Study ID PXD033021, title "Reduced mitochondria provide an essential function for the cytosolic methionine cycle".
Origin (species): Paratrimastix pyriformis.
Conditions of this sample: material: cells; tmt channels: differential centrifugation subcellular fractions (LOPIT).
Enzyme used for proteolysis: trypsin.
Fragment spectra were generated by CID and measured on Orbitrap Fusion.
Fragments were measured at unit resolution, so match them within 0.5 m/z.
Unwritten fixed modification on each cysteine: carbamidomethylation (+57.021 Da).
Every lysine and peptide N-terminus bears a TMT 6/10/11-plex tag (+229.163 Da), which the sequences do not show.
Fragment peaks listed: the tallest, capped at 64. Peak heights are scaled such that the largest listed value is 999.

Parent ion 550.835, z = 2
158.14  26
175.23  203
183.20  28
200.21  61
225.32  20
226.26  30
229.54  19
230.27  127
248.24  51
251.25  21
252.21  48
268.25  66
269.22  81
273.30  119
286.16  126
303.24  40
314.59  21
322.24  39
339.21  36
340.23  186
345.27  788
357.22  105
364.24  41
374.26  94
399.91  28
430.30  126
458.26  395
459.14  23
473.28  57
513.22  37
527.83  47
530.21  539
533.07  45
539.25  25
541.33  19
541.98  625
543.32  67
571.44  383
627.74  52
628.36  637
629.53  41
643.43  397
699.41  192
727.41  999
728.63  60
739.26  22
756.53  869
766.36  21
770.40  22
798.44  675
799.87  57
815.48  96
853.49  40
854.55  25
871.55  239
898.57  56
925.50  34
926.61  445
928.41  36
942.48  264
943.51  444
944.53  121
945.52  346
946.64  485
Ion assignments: 175.23 is y1 +R; 303.24 is y2 +Q; 374.26 is y3 +A; 473.28 is y4 +V; 530.21 is y5 +G; 643.43 is y6 +L; 322.24 is y6 2+; 756.53 is y7 +L; 345.27 is b1 +D; 458.26 is b2 +L; 571.44 is b3 +L; 628.36 is b4 +G; 727.41 is b5 +V; 798.44 is b6 +A; 926.61 is b7 +Q; 158.14 is y1-NH3; 286.16 is y2-NH3; 357.22 is y3-NH3; 513.22 is y5-NH3; 430.30 is a2; 543.32 is a3; 699.41 is a5; 898.57 is a7; 541.98 is p-H2O 2+; 459.14 is b2 isotope; 629.53 is b4 isotope
Candidates: {"DLLGVAQR": 0.99}
Monoisotopic mass: 1099.6552 Da | Matched intensity: 70% | Bond coverage: 7 of 7 | Organism: Paratrimastix pyriformis | Neutral mass: 1099.655 Da | Stretches of unproven order: none